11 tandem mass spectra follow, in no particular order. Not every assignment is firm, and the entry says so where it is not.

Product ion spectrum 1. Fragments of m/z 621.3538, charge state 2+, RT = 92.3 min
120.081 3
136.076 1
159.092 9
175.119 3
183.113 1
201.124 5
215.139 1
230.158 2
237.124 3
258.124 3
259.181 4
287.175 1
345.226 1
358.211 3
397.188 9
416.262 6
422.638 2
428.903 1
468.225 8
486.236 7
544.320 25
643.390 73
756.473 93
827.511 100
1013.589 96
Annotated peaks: 159.092 Imm-W; 175.119 y1; 201.124 a2; 258.124 int. WA; 345.226 y3; 397.188 b3-H2O; 416.262 y4; 468.225 b4-H2O; 486.236 b4; 544.320 y5; 643.390 y6; 756.473 y7; 827.511 y8; 1013.589 y9
Best candidate: EVWALVQAGIR
Probability correct: 99%
Competing matches: none
Theoretical neutral mass: 1240.6928 Da
Share of listed intensity explained: 95%
Precursor neutral mass: 1240.693 Da

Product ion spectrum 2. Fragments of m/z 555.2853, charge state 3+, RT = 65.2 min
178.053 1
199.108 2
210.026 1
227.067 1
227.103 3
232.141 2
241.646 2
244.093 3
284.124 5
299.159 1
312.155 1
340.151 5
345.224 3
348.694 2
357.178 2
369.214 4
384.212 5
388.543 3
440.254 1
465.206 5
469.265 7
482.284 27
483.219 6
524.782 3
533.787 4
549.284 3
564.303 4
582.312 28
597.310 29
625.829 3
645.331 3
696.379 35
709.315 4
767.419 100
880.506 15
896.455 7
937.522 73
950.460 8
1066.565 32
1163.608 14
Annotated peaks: 199.108 int. PE-CO; 227.067 b2-NH3; 227.103 int. PE; 232.141 y2; 241.646 y4++; 244.093 b2; 284.124 int. PEG; 299.159 y5++; 340.151 b3-NH3; 345.224 y3; 348.694 y6++; 357.178 b3; 384.212 y7++; 469.265 y9++; 482.284 y4; 483.219 b5-H2O; 524.782 y10-H2O++; 533.787 y10++; 549.284 precursor-H2O+++; 582.312 y11++; 597.310 y5; 625.829 y12++; 645.331 y13-H2O++; 696.379 y6; 709.315 b7-H2O; 767.419 y7; 880.506 y8; 937.522 y9; 950.460 b10-H2O; 1066.565 y10; 1163.608 y11
Best candidate: QDLGSPEGIAVDHLGR
Probability correct: 99%
Competing matches: none
Theoretical neutral mass: 1662.8325 Da
Share of listed intensity explained: 94%
Precursor neutral mass: 1662.834 Da

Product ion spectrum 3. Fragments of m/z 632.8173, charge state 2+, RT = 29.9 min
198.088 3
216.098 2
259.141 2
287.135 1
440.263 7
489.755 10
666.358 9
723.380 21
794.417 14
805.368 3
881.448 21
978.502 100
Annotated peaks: 198.088 b3-H2O; 216.098 b3; 259.141 a4; 287.135 b4; 440.263 y4; 489.755 y10++; 666.358 y6; 723.380 y7; 794.417 y8; 881.448 y9; 978.502 y10
Best candidate: ASGAPSAGPEPAPR
Probability correct: 99%
Competing matches: none
Theoretical neutral mass: 1263.6208 Da
Share of listed intensity explained: 99%
Precursor neutral mass: 1263.620 Da

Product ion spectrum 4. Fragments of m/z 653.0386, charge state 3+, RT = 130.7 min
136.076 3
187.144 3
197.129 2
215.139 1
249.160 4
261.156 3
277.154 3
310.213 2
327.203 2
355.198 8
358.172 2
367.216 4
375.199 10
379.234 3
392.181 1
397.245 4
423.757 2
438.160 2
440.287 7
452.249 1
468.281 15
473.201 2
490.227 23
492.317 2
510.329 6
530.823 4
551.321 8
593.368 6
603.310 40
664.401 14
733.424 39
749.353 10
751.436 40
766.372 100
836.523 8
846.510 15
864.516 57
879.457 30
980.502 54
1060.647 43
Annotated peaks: 136.076 Imm-Y; 187.144 int. LT-CO; 197.129 int. PV; 215.139 int. LT; 249.160 int. LY-CO; 261.156 y2; 277.154 int. LY; 310.213 int. LPV; 327.203 a4; 355.198 b4; 358.172 y3-NH3; 375.199 y3; 392.181 int. YLD; 397.245 int. LPVS; 440.287 a5; 452.249 int. PSGLP; 468.281 b5; 473.201 y4-NH3; 490.227 y4; 510.329 int. PVSLL; 551.321 int. PSGLPV; 603.310 y5; 664.401 b7; 733.424 b8-H2O; 749.353 y6-NH3; 751.436 b8; 766.372 y6; 836.523 a9; 846.510 b9-H2O; 864.516 b9; 879.457 y7; 980.502 y8; 1060.647 b11-H2O
Best candidate: LPSGLPVSLLTLYLDNNK
Probability correct: 99%
Competing matches: none
Theoretical neutral mass: 1956.0932 Da
Share of listed intensity explained: 96%
Precursor neutral mass: 1956.094 Da

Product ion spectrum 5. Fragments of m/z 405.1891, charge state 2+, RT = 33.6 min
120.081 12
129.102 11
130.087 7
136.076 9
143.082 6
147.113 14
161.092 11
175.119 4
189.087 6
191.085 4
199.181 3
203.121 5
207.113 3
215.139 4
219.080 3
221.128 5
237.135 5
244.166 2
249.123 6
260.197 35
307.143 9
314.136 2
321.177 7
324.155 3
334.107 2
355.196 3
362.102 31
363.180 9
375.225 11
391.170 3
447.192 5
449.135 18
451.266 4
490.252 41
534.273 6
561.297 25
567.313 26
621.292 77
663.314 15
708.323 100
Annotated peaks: 129.102 y1-H2O; 130.087 y1-NH3; 147.113 y1; 161.092 a2; 189.087 b2; 191.085 int. SM-CO; 219.080 int. SM; 260.197 y2; 334.107 int. SMD; 362.102 int. MDD; 375.225 y3; 449.135 int. SMDD; 490.252 y4; 621.292 y5; 708.323 y6
Best candidate: TSMDDLK
Probability correct: 99%
Competing matches: none
Theoretical neutral mass: 808.3637 Da
Share of listed intensity explained: 67%
Precursor neutral mass: 808.364 Da

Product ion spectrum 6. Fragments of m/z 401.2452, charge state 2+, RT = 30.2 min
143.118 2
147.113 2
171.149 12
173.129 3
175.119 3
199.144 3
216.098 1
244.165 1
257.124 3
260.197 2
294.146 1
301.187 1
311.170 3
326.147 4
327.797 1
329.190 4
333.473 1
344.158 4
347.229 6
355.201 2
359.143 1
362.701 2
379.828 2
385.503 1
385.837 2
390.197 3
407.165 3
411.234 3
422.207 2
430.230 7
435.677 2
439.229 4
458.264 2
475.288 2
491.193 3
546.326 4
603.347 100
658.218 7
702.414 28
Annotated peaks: 147.113 y1; 171.149 a2; 199.144 b2; 216.098 int. QS; 257.124 int. GAQ; 260.197 y2; 344.158 int. GAQS; 347.229 y3; 458.264 y4-NH3; 475.288 y4; 546.326 y5; 603.347 y6; 702.414 y7
Best candidate: VVGAQSLK
Probability correct: 99%
Competing matches: none
Theoretical neutral mass: 800.4756 Da
Share of listed intensity explained: 71%
Precursor neutral mass: 800.476 Da

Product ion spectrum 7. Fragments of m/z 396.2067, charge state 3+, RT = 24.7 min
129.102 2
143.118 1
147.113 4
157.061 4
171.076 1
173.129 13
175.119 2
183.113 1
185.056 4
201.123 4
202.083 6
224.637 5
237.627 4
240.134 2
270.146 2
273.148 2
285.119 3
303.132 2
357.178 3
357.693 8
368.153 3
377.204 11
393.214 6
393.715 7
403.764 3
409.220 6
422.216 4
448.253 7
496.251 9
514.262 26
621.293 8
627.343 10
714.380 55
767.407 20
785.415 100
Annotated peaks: 129.102 y1-H2O; 147.113 y1; 173.129 int. TV-CO; 183.113 int. TV-H2O; 185.056 b2-NH3; 201.123 int. TV; 202.083 b2; 285.119 b3-H2O; 303.132 b3; 357.693 y6++; 377.204 y3; 393.214 y7++; 409.220 int. ASLH; 496.251 y4-H2O; 514.262 y4; 627.343 y5; 714.380 y6; 767.407 y7-H2O; 785.415 y7
Best candidate: SNTVASLHTEK
Probability correct: 99%
Competing matches: none
Theoretical neutral mass: 1185.5990 Da
Share of listed intensity explained: 83%
Precursor neutral mass: 1185.598 Da

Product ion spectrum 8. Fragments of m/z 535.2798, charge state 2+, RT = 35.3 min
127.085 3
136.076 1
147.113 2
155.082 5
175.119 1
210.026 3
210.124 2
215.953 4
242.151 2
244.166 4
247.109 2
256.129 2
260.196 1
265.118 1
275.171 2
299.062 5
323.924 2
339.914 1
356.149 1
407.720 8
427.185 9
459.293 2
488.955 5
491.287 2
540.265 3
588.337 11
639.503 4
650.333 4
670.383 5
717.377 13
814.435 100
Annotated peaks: 127.085 a2; 147.113 y1; 155.082 b2; 242.151 int. IQ; 256.129 b3; 275.171 y2; 356.149 int. PEE; 407.720 y7++; 427.185 int. PEEA; 459.293 y4; 540.265 int. PEEAI; 588.337 y5; 717.377 y6; 814.435 y7
Best candidate: GPTPEEAIQK
Probability correct: 99%
Competing matches: none
Theoretical neutral mass: 1068.5451 Da
Share of listed intensity explained: 78%
Precursor neutral mass: 1068.545 Da

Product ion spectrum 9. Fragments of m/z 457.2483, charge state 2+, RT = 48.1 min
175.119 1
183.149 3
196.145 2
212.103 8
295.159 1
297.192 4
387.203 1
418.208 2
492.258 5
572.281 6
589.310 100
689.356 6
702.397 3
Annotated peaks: 175.119 y1; 212.103 b3; 295.159 y5++; 418.208 y3-NH3; 492.258 y4; 572.281 y5-NH3; 589.310 y5; 702.397 y6
Best candidate: GGPLPGPYR
Probability correct: 90%
Competing matches: none
Theoretical neutral mass: 912.4818 Da
Share of listed intensity explained: 89%
Precursor neutral mass: 912.482 Da

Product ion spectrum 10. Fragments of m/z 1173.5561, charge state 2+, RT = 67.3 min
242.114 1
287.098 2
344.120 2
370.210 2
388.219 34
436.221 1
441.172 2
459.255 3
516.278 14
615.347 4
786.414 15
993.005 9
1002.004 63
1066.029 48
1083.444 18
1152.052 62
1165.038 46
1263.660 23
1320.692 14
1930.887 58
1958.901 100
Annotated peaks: no ion series assigned
Best candidate: unassigned
Precursor neutral mass: 2345.098 Da

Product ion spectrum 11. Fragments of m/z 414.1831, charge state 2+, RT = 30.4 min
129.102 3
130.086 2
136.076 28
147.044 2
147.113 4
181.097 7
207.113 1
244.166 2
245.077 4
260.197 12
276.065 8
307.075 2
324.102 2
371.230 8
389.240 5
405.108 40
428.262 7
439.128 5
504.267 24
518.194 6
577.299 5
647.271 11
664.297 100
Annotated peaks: no ion series assigned
Best candidate: unidentified
Precursor neutral mass: 826.352 Da

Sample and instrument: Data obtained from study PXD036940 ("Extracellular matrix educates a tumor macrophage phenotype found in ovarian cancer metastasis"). Species: Homo sapiens. For digestion, trypsin was used. MS instrument: Q Exactive.